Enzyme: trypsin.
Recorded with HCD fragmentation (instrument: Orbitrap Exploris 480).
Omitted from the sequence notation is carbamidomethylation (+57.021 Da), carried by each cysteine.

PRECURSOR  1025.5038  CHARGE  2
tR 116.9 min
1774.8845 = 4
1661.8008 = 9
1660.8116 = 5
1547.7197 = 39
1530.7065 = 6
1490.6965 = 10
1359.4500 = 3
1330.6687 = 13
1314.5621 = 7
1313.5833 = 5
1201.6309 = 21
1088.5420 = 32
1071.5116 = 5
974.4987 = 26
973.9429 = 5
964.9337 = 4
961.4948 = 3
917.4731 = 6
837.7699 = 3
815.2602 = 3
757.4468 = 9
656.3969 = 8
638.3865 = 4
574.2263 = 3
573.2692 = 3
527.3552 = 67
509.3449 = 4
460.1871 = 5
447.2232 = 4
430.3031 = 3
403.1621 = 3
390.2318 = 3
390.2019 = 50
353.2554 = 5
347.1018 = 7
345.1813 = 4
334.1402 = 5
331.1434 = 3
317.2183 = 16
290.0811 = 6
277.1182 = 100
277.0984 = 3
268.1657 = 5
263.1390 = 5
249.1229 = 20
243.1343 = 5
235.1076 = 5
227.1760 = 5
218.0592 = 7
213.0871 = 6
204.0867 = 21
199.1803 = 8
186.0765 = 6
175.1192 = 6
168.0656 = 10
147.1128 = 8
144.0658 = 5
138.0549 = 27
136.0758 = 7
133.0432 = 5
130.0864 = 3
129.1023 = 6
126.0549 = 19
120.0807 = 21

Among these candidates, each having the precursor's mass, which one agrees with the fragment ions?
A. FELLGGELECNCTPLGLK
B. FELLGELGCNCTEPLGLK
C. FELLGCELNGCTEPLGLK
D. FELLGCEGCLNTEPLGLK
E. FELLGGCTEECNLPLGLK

C, FELLGCELNGCTEPLGLK. b and y ions matched: 9 for A, 12 for B, 16 for C, 13 for D and 9 for E.

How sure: 0.99
Peak annotations: [(147.1128, "y1"), (317.2183, "y3"), (430.3031, "y4"), (527.3552, "y5"), (656.3969, "y6"), (757.4468, "y7"), (917.4731, "y8"), (974.4987, "y9"), (1088.5420, "y10"), (1201.6309, "y11"), (1330.6687, "y12"), (1490.6965, "y13"), (1547.7197, "y14"), (1660.8116, "y15"), (277.1182, "b2"), (390.2019, "b3"), (129.1023, "y1-H2O"), (130.0864, "y1-NH3"), (638.3865, "y6-H2O"), (1071.5116, "y10-NH3"), (1530.7065, "y14-NH3"), (249.1229, "a2"), (199.1803, "int(LL-CO)"), (218.0592, "int(GC)"), (227.1760, "int(LL)"), (243.1343, "int(EL)"), (268.1657, "int(PLG)"), (290.0811, "int(CE)"), (331.1434, "int(LGC)"), (347.1018, "int(GCE)"), (403.1621, "int(CEL)"), (460.1871, "int(LGCE)"), (120.0807, "imm(F)"), (133.0432, "imm(C(cam))"), (1661.8008, "y15 isotope")]